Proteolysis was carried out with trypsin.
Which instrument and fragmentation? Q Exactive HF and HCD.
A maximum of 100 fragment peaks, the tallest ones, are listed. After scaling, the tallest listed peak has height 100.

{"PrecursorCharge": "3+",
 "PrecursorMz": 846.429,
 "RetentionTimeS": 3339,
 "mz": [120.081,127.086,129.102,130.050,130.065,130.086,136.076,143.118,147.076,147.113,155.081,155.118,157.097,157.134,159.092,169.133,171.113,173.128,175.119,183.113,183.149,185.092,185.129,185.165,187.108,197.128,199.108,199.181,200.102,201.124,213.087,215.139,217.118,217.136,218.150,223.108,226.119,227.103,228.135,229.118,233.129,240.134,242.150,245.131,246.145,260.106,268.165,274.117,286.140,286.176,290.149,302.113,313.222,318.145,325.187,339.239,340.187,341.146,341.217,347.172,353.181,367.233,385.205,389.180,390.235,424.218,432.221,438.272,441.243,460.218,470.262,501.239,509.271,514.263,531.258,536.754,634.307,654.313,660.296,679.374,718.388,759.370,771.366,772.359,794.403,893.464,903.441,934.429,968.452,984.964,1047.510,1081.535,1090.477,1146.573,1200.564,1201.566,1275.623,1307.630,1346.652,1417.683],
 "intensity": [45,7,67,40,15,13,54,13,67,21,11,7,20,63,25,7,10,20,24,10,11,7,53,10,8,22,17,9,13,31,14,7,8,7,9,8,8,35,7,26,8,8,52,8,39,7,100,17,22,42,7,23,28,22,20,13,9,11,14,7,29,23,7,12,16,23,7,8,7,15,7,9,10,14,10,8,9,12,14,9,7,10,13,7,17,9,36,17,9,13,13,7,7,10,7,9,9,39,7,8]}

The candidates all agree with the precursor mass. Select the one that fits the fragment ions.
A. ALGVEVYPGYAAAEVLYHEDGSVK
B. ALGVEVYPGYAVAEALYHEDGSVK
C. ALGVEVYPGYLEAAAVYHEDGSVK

Pick A, ALGVEVYPGYAAAEVLYHEDGSVK. How many b and y ions does each candidate match? 16 for A, 13 for B and 11 for C.

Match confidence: 90%
Marked peaks: 147.11 = y1 +K; 390.24 = y4 +GSV; 634.31 = y6 +ED; 771.37 = y7 +H; 934.43 = y8 +Y; 1047.51 = y9 +L; 1146.57 = y10 +V; 1275.62 = y11 +E; 1346.65 = y12 +A; 1417.68 = y13 +A; 903.44 = y17²⁺; 984.96 = y18²⁺ +Y; 185.13 = b2 +AL; 242.15 = b3 +G; 341.22 = b4 +V; 470.26 = b5 +E; 129.10 = y1-H2O; 130.09 = y1-NH3; 187.11 = y4-NH3²⁺; 157.13 = a2; 313.22 = a4; 286.14 = int. GVE; 318.15 = int. YPG; 385.21 = int. GVEV; 389.18 = int. PGYA; 460.22 = int. PGYAA; 531.26 = int. PGYAAA; 136.08 = immonium Y